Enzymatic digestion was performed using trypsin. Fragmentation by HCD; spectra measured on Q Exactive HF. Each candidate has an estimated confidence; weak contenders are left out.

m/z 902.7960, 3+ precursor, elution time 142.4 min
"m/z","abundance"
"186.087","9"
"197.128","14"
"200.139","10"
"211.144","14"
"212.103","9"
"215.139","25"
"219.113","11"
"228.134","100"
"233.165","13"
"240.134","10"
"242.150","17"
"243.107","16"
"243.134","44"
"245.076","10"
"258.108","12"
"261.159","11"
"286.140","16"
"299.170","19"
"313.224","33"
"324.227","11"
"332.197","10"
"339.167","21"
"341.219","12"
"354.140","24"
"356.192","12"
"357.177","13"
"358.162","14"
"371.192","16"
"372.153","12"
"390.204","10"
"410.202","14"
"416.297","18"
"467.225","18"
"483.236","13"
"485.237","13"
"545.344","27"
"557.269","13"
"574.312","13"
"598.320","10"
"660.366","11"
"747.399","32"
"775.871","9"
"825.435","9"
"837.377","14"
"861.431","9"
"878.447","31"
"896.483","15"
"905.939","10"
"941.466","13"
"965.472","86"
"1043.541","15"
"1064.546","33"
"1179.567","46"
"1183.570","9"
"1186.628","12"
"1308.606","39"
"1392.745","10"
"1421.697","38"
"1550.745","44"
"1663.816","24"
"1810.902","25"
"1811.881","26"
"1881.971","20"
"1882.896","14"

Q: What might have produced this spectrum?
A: VGAIEQNLAFLELEDVSMSDELRK, probability 0.99

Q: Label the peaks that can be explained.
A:
- 416.297: y3
- 545.344: y4
- 660.366: y5
- 747.399: y6
- 878.447: y7
- 965.472: y8
- 483.236: y8++
- 1064.546: y9
- 1179.567: y10
- 1308.606: y11
- 1421.697: y12
- 1550.745: y13
- 775.871: y13++
- 1663.816: y14
- 1810.902: y15
- 905.939: y15++
- 941.466: y16++
- 1183.570: y20++
- 228.134: b3
- 341.219: b4
- 598.320: b6
- 825.435: b8
- 896.483: b9
- 1043.541: b10
- 1811.881: b17-NH3
- 200.139: a3
- 313.224: a4
- 215.139: int. IE-CO
- 219.113: int. AF
- 233.165: int. FL-CO
- 242.150: int. GAI
- 243.107: int. QN
- 243.134: int. IE
- 245.076: int. ED
- 258.108: int. EQ
- 261.159: int. FL
- 299.170: int. NLA
- 332.197: int. LAF
- 354.140: int. EQN-H2O
- 356.192: int. QNL
- 358.162: int. LED
- 371.192: int. IEQ
- 372.153: int. EQN
- 390.204: int. FLE
- 485.237: int. IEQN

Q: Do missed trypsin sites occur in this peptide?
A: The sequence shows 1: after R23.

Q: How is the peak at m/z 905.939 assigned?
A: m/z: 905.939 | Ion: y15++ | Description: the last 15 residues (FLELEDVSMSDELRK), charge 2+

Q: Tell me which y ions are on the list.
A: y3, y4, y5, y6, y7, y8, y9, y10, y11, y12, y13, y14, y15, y16 and y20.